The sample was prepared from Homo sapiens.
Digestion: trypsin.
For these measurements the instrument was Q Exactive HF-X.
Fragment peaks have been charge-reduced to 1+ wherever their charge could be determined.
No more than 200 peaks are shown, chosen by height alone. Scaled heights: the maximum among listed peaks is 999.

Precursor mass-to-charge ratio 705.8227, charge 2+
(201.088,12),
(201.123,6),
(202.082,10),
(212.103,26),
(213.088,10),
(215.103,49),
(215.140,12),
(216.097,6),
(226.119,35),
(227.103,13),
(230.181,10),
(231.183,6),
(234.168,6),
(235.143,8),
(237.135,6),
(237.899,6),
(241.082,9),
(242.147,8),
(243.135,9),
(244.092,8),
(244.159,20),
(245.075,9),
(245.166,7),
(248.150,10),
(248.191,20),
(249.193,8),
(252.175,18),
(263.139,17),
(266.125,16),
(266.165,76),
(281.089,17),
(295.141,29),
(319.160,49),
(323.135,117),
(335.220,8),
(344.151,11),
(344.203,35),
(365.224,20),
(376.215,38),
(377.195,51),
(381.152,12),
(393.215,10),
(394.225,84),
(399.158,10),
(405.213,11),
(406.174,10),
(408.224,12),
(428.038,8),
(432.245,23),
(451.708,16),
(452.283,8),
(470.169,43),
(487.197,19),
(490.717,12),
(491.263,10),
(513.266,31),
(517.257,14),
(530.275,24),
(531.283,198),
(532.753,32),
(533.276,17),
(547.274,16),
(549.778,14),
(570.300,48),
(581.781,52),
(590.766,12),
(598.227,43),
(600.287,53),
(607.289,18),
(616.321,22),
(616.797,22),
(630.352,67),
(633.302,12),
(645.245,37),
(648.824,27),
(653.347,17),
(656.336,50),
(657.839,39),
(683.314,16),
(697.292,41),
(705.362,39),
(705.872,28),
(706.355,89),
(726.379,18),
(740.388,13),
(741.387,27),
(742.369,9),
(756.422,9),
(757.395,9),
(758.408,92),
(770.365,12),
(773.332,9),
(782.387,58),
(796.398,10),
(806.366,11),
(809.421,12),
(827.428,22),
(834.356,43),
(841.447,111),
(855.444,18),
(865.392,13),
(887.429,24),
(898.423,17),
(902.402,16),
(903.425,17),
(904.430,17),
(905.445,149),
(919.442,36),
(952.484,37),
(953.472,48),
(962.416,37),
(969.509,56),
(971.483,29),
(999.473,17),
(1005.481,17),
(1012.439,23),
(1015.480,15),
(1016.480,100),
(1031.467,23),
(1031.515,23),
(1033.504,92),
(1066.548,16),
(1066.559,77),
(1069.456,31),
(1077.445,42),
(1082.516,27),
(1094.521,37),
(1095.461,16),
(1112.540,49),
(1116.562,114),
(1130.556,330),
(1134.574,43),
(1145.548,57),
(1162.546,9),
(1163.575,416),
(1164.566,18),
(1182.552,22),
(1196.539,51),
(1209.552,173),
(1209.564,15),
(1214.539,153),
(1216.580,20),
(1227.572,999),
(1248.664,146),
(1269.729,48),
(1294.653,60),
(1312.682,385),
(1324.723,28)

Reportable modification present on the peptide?
Yes, namely phosphorylation on S2, oxidation on M5 and a SILAC label on K11.

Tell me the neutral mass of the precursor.
1409.631 Da = 2 × (m/z − 1.00728).

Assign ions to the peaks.
y_2 (266.165); y_3 (394.225); y_4 (531.283); y_5 (630.352); y_6 (758.408); y_7 (905.445); y_8 (1033.504); y_8^2+ (517.257); y_9 (1130.556); b_2 (281.089); y_2-18 (248.150); y_3-18 (376.215); y_3-17 (377.195); y_4-18 (513.266); y_6-17 (741.387); y_7-64 (841.447); y_7-18 (887.429); y_8-64 (969.509); y_8-17 (1016.480); y_9-64 (1066.559); y_9-18 (1112.540); y_10-98^2+ (600.287); b_4-98 (408.224); b_6-98 (683.314); b_7-98 (782.387); b_8-98 (919.442); internal HQD (381.152)

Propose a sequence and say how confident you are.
{"LS(+79.97)PQM(+15.99)QVHQDK(+4.03)": "confident"}

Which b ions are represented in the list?
b2.

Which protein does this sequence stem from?
Nucleosome-remodeling factor subunit BPTF (BPTF, Q12830), residues 2369 to 2379.